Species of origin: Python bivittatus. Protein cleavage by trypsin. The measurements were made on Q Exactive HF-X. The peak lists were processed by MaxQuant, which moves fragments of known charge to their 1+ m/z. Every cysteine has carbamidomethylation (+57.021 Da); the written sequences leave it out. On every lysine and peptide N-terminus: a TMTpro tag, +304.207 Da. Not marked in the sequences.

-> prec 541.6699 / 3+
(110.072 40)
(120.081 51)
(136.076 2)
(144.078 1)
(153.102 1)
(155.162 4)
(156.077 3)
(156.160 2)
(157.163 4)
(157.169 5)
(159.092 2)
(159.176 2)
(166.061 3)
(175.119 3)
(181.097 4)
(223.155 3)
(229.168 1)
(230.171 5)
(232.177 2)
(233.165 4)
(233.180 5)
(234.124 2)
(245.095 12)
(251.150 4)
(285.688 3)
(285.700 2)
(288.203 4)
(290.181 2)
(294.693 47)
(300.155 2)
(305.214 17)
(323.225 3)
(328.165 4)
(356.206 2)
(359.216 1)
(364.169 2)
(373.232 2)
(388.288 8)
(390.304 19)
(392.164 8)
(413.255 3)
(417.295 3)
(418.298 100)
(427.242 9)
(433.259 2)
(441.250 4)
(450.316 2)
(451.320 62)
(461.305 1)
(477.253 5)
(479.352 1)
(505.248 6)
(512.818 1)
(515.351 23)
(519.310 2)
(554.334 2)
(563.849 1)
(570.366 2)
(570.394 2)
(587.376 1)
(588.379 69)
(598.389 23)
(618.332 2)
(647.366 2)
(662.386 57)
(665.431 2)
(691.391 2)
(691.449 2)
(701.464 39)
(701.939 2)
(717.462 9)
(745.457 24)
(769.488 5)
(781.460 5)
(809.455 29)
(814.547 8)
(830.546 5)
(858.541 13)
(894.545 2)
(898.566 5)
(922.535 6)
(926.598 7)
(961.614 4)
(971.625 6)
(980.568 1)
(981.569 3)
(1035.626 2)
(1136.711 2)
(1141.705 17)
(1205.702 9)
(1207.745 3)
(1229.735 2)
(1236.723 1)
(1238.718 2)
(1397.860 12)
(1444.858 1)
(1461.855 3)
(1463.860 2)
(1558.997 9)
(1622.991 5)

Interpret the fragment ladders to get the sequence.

Precursor: m/z 541.6699; charge: 3+; neutral mass: 1621.988 Da.

Reading from the C-terminal end, the y series starts at water plus a proton (19.018):
y1 451.320: +432.302 = K(+304.21)
y2 588.379: +137.059 = H
y3 701.464: +113.085 = L/I
y4 814.547: +113.083 = L/I
y5 961.614: +147.067 = F
y7 1205.702: +244.088 = a gap consistent with D + E, or M(+15.99) + P
From the last y ion up to MH+: 417.29 = L/I with the terminal +304.21

Here is the b series, read from the N-terminus and starting from a proton (1.007):
b1 418.298: +417.291 = L/I with the terminal +304.21
b2 515.351: +97.053 = P
b3 662.386: +147.035 = M(+15.99)
b4 809.455: +147.069 = F
b5 922.535: +113.080 = L/I
b6 1035.626: +113.091 = L/I
Mass difference, last b ion to MH+ minus H2O: 569.36 = a gap consistent with H + K(+304.21)

The peptide IPM[Oxidation]FIIHK is the match, with a theoretical mass of 1621.988 Da. The ladders do not distinguish L from I.

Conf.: secure
Marked peaks: 451.320 is y1 +K | 588.379 is y2 +H | 294.693 is y2++ | 701.464 is y3 +I | 814.547 is y4 +I | 961.614 is y5 +F | 1205.702 is y7 +PM[Oxidation] | 418.298 is b1 +I | 515.351 is b2 +P | 662.386 is b3 +M[Oxidation] | 809.455 is b4 +F | 922.535 is b5 +I | 1035.626 is b6 +I | 570.366 is y2-H2O | 1141.705 is y7-CH4SO | 598.389 is b3-CH4SO | 745.457 is b4-CH4SO | 858.541 is b5-CH4SO | 971.625 is b6-CH4SO | 390.304 is a1 | 781.460 is a4 | 894.545 is a5 | 1622.991 is parent | 223.155 is int. IH-CO | 245.095 is int. PM[Oxidation] | 251.150 is int. IH | 392.164 is int. PM[Oxidation]F | 505.248 is int. PM[Oxidation]FI | 618.332 is int. PM[Oxidation]FII | 110.072 is immonium H | 120.081 is immonium F | 305.214 is tag ion